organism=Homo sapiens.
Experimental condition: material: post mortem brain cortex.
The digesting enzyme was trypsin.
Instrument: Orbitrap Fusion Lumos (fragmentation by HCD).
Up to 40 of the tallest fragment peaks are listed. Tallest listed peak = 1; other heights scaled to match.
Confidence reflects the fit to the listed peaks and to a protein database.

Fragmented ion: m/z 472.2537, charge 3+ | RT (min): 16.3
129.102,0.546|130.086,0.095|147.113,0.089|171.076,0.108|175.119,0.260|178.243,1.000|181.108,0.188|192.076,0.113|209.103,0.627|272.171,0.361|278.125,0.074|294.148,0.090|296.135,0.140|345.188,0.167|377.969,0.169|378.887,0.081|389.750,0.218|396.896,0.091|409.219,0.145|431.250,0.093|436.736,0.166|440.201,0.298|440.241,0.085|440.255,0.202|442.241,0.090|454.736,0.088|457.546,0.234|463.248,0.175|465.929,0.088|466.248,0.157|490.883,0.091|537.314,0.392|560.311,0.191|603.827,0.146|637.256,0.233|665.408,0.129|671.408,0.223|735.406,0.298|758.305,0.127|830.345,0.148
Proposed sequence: HASPEDIKKAYR (prob. 99%)
PTMs: none
Formula: C62H99N19O19
Monoisotopic mass: 1413.7365 Da
Error: +2.0 ppm
Intensity explained: 35%
Cleavages seen: 7 of 11
Protein: DnaJ homolog subfamily B member 6 (DNAJB6, O75190)
Residues: 13-24
Taxon: Homo sapiens
Residues the ladder does not order: H1-A2, P4-D6, A10-Y11
Ion assignments:
129.102,0.546 (unassigned)|130.086,0.095 (unassigned)|147.113,0.089 (unassigned)|171.076,0.108 (unassigned)|175.119,0.260 (y1)|178.243,1.000 (unassigned)|181.108,0.188 (a2)|192.076,0.113 (unassigned)|209.103,0.627 (b2)|272.171,0.361 (unassigned)|278.125,0.074 (b3-H2O)|294.148,0.090 (unassigned)|296.135,0.140 (b3)|345.188,0.167 (unassigned)|377.969,0.169 (unassigned)|378.887,0.081 (unassigned)|389.750,0.218 (y6²⁺)|396.896,0.091 (unassigned)|409.219,0.145 (y3)|431.250,0.093 (unassigned)|436.736,0.166 (unassigned)|440.201,0.298 (unassigned)|440.241,0.085 (unassigned)|440.255,0.202 (unassigned)|442.241,0.090 (unassigned)|454.736,0.088 (unassigned)|457.546,0.234 (unassigned)|463.248,0.175 (unassigned)|465.929,0.088 (unassigned)|466.248,0.157 (precursor-H2O³⁺)|490.883,0.091 (unassigned)|537.314,0.392 (y4)|560.311,0.191 (y9²⁺)|603.827,0.146 (y10²⁺)|637.256,0.233 (b6)|665.408,0.129 (y5)|671.408,0.223 (unassigned)|735.406,0.298 (unassigned)|758.305,0.127 (unassigned)|830.345,0.148 (unassigned)